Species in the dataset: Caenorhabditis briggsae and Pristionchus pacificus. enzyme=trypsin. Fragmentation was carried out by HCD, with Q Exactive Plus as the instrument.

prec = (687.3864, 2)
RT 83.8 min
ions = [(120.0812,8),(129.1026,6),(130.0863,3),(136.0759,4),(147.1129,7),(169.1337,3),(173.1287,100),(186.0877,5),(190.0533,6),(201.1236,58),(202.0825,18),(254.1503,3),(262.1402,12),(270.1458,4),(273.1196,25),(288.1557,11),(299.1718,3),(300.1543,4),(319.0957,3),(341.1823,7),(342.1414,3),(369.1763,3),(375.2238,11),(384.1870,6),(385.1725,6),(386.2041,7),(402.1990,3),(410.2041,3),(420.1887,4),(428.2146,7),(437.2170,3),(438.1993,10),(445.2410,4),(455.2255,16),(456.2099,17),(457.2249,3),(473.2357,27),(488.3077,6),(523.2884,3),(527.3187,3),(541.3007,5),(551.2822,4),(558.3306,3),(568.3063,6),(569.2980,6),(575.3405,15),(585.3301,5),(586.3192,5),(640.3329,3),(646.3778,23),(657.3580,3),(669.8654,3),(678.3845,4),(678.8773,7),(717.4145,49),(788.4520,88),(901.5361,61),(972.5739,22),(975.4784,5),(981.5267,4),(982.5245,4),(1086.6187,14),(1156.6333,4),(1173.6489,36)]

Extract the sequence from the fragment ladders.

Charge 2+ and m/z 687.3864 put the neutral mass of the precursor at 1372.758 Da.

Take water plus a proton (19.018) as the start and read the y series from the C-terminus:
y1 147.1129: +128.0951 = K
y2 262.1402: +115.0273 = D
y3 375.2238: +113.0836 = L/I
y4 488.3077: +113.0839 = L/I
y5 575.3405: +87.0328 = S
y6 646.3778: +71.0373 = A
y7 717.4145: +71.0367 = A
y8 788.4520: +71.0375 = A
y9 901.5361: +113.0841 = L/I
y10 972.5739: +71.0378 = A
y11 1086.6187: +114.0448 = N
y12 1173.6489: +87.0302 = S
MH+ exceeds the last y ion by 200.12, corresponding to a gap (could be L/I + S, or T + V, in either order)

b series, read from the N-terminus, beginning at a proton (1.007):
b2 201.1236: +200.1163 = a gap (could be L/I + S, or T + V, in either order)
b3 288.1557: +87.0321 = S
b4 402.1990: +114.0433 = N
b5 473.2357: +71.0367 = A
b6 586.3192: +113.0835 = L/I
b7 657.3580: +71.0388 = A

Partial sequence: {200.1163}SNALAAASLLDK. Any L could be I.

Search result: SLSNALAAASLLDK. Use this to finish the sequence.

Gap 200.1163 -> SL (200.116)
Peptide mass: 1372.756 Da (calculated).

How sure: 99%
Peak annotations: 129.1026 [y1-H2O]; 130.0863 [y1-NH3]; 147.1129 [y1]; 173.1287 [a2]; 186.0877 [int NA]; 201.1236 [b2]; 202.0825 [int SN]; 262.1402 [y2]; 270.1458 [b3-H2O]; 273.1196 [int SNA]; 288.1557 [b3]; 299.1718 [int NAL]; 375.2238 [y3]; 384.1870 [b4-H2O]; 385.1725 [b4-NH3]; 386.2041 [int LSNA]; 402.1990 [b4]; 445.2410 [a5]; 455.2255 [b5-H2O]; 456.2099 [b5-NH3]; 473.2357 [b5]; 488.3077 [y4]; 568.3063 [b6-H2O]; 569.2980 [b6-NH3]; 575.3405 [y5]; 586.3192 [b6]; 640.3329 [b7-NH3]; 646.3778 [y6]; 657.3580 [b7]; 678.3845 [precursor-H2O++]; 678.8773 [precursor-NH3++]; 717.4145 [y7]; 788.4520 [y8]; 901.5361 [y9]; 972.5739 [y10]; 982.5245 [b11-NH3]; 1086.6187 [y11]; 1173.6489 [y12]